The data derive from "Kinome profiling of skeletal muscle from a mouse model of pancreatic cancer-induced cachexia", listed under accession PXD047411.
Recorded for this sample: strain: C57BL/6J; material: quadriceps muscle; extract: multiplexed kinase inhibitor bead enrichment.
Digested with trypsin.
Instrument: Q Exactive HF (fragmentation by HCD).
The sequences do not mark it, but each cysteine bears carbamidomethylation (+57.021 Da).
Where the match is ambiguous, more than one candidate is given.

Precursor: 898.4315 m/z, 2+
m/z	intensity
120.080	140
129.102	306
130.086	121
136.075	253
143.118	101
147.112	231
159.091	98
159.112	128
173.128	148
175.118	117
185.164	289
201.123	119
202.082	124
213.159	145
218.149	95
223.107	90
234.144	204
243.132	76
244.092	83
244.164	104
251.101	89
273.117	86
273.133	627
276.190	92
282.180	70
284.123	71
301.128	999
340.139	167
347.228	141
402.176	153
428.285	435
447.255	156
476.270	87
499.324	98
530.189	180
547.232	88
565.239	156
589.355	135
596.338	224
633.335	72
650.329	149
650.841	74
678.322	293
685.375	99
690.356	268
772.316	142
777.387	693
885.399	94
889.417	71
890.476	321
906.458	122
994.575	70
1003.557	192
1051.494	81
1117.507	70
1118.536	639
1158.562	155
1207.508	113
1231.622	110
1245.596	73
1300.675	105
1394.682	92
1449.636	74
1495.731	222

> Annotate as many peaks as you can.
147.112 = y1 +K; 234.144 = y2 +S; 347.228 = y3 +L; 476.270 = y4 +E; 589.355 = y5 +L; 906.458 = y8 +AMD; 1118.536 = y10 +PD; 1231.622 = y11 +L; 1394.682 = y12 +Y; 1495.731 = y13 +T; 301.128 = b2 +HY; 402.176 = b3 +T; 565.239 = b4 +Y; 678.322 = b5 +L; 1207.508 = b10; 1449.636 = b12 +LE; 129.102 = y1-H2O; 130.086 = y1-NH3; 547.232 = b4-H2O; 273.133 = a2; 650.329 = a5; 889.417 = precursor-H2O++; 173.128 = internal-LS-CO; 201.123 = internal-LS; 243.132 = internal-LE; 284.123 = internal-PDA; 530.189 = internal-PDAMD; 136.075 = Imm-Y

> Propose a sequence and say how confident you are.
HYTYLPDAMDLELSK
Confidence: 99%

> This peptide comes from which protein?
Nebulin (Neb, A0A571BF58), residues 1162 to 1176.

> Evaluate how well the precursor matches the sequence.
The theoretical value, m/z 898.4322, yields a relative error of -0.8 ppm.